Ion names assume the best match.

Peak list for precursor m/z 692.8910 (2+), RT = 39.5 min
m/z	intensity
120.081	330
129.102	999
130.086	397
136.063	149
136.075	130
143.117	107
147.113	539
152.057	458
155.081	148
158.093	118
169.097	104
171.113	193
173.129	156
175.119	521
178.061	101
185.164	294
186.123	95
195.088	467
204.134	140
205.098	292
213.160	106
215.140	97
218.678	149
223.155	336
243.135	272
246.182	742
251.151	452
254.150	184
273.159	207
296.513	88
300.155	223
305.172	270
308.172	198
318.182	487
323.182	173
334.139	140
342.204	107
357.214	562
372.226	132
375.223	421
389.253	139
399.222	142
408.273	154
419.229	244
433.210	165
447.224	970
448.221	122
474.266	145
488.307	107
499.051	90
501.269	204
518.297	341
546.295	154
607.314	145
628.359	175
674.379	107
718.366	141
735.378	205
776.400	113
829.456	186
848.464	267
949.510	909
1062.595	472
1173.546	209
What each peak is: {"y1-17": 158.093, "b2-17": 169.097, "y1": 175.119, "b2": 186.123, "b3-18": 305.172, "int GHL": 308.172, "b3": 323.182, "y3-17": 372.226, "y3": 389.253, "int MSTL": 433.210, "y6": 735.378, "y7": 848.464, "y8": 949.510, "y9": 1062.595}
Proposed sequence: KGHLTLQMSTLR (confident, 99%)
Modifications: none
Molecular formula: C59H105N19O17S
Precursor mass error: +1.3 ppm
Matched intensity: 22%
Bonds covered: 7 of 11
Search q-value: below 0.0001
Observed mass: 1383.767 Da

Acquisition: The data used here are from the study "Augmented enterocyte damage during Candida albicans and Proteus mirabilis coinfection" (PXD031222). Species in the dataset: Candida albicans and Proteus mirabilis HI4320. Proteolysis was carried out with trypsin. The mass spectrometer used for acquisition was Q Exactive HF.